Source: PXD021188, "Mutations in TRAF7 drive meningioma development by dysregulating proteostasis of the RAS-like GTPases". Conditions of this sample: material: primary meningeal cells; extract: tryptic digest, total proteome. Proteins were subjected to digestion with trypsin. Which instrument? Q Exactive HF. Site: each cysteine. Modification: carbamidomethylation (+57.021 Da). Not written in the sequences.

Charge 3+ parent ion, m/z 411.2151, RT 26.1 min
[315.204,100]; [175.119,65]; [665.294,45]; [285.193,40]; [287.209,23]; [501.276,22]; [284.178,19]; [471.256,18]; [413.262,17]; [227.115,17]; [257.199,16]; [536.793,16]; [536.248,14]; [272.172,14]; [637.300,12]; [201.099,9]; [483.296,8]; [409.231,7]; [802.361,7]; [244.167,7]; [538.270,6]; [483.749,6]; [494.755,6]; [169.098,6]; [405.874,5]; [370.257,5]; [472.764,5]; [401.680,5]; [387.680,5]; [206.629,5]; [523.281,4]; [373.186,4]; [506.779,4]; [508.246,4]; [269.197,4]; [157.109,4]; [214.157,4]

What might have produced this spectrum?
  SREYEHVRR 0.99

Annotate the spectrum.
| m/z | ion |
|---|---|
| 175.119 | y1 |
| 284.178 | y4(2+) |
| 494.755 | y7(2+) |
| 373.186 | b3 |
| 536.248 | b4 |
| 665.294 | b5 |
| 802.361 | b6 |
| 401.680 | b6(2+) |
| 157.109 | y1-H2O |
| 413.262 | y3-NH3 |
| 227.115 | b2-NH3 |
| 637.300 | a5 |

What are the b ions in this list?
b3, b4, b5 and b6.